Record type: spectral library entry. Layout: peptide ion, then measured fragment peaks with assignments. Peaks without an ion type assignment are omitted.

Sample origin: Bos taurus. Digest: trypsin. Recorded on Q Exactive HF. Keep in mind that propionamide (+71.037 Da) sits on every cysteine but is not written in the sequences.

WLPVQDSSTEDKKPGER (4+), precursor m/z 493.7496
<pre>
159.092 : 27 <imm. W>,
175.120 : 39 <y1>,
272.175 : 100 <a2>,
300.171 : 22 <b2>,
458.237 : 70 <y4>,
558.275 : 26 <y15(3+)>,
573.791 : 30 <y10(2+)>,
586.329 : 19 <y5>,
617.308 : 30 <y11(2+)>,
674.817 : 25 <y12(2+)>,
697.390 : 24 <y6-NH3>,
729.838 : 22 <y13-H2O(2+)>,
730.340 : 45 <y13-NH3(2+)>,
738.842 : 33 <y13(2+)>,
788.390 : 30 <y14(2+)>
</pre>
Probability: 99%

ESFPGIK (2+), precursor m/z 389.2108
<pre>
60.045 : 2 <imm. S>,
70.066 : 28 <imm. P>,
84.045 : 5 <imm. E-H2O>,
84.081 : 3 <imm. K-NH3>,
86.097 : 6 <imm. L/I>,
102.055 : 6 <a1>,
120.081 : 100 <imm. F>,
129.103 : 5 <y1-H2O>,
130.087 : 5 <y1-NH3>,
143.118 : 2 <int GI-CO>,
147.113 : 17 <y1>,
155.082 : 10 <int PG>,
171.112 : 1 <int GI>,
189.087 : 2 <a2>,
199.072 : 6 <b2-H2O>,
207.113 : 4 <int SF-CO>,
207.639 : 17 <y4(2+)>,
217.083 : 1 <b2>,
235.109 : 2 <int SF>,
242.185 : 1 <y2-H2O>,
260.196 : 4 <y2>,
268.166 : 9 <int PGI>,
281.173 : 7 <y5(2+)>,
317.218 : 23 <y3>,
396.259 : 2 <y4-H2O>,
414.271 : 70 <y4>,
561.338 : 6 <y5>,
648.376 : 1 <y6>
</pre>
Probability: 99%